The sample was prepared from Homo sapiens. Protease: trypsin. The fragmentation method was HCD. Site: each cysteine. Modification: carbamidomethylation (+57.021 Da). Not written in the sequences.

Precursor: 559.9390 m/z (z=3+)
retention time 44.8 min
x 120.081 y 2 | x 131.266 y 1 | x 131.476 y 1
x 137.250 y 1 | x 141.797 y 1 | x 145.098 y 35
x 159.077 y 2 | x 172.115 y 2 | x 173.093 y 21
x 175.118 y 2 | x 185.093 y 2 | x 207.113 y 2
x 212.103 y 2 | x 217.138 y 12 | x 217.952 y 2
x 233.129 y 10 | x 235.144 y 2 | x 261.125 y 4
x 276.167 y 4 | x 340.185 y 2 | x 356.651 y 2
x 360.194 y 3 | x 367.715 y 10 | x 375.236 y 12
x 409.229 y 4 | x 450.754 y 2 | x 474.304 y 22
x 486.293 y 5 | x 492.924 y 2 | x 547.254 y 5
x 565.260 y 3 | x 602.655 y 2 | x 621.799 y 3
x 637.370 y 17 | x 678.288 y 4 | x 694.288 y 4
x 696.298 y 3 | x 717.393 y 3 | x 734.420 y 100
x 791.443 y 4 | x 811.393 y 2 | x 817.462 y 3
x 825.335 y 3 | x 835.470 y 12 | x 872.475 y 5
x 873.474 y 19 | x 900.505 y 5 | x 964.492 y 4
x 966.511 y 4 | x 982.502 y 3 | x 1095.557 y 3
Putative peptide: TAGTSFMM[Oxidation]TPYVVTR
Certainty: 0.70
Other possibilities: TAGTSFM[Oxidation]MTPYVVTR - 0.30
Precursor neutral mass: 1676.795 Da
Peak annotations, taking the likeliest candidate: 175.118: y1 +R; 276.167: y2 +T; 375.236: y3 +V; 474.304: y4 +V; 637.370: y5 +Y; 734.420: y6 +P; 367.715: y6++; 835.470: y7 +T; 982.502: y8 +M[Oxidation]; 173.093: b2 +TA; 565.260: b6; 696.298: b7 +M; 717.393: y6-NH3; 817.462: y7-H2O; 409.229: y7-H2O++; 964.492: y8-H2O; 621.799: y10-H2O++; 212.103: b3-H2O; 547.254: b6-H2O; 678.288: b7-H2O; 825.335: b8-H2O; 145.098: a2; 159.077: int GT; 233.129: int PY-CO; 261.125: int PY; 360.194: int PYV; 120.081: F immonium